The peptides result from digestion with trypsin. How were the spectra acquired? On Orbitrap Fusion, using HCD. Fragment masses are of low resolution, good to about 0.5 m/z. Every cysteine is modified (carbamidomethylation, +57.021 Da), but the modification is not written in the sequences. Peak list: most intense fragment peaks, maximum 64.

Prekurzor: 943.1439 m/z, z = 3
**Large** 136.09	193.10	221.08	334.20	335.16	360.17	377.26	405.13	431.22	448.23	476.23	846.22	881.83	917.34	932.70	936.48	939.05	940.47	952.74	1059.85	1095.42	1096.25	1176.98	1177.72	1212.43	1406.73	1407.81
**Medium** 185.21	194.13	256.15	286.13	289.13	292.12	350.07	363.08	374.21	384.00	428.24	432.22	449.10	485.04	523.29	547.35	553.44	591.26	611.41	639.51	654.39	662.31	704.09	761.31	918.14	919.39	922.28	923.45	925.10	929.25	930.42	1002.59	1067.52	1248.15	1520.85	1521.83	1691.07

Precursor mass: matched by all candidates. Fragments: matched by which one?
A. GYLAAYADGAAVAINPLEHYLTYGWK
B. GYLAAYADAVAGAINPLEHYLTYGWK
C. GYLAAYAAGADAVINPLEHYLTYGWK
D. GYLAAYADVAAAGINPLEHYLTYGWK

D
Matches (b and y ions) = 19 for A, 21 for B, 19 for C and 24 for D.

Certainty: 0.99
Ion assignments:
  930.42 y7
  1067.52 y8
  1406.73 y11
  704.09 y11^2+
  1520.85 y12
  846.22 y14^2+
  881.83 y15^2+
  917.34 y16^2+
  952.74 y17^2+
  1059.85 y19^2+
  1095.42 y20^2+
  1176.98 y21^2+
  1212.43 y22^2+
  221.08 b2
  334.20 b3
  405.13 b4
  476.23 b5
  940.47 b19-H2O^2+
  193.10 a2
  377.26 a4
  448.23 a5
  654.39 y5 or b14^2+
  136.09 Y immonium
  1407.81 y11 M+1
  1521.83 y12 M+1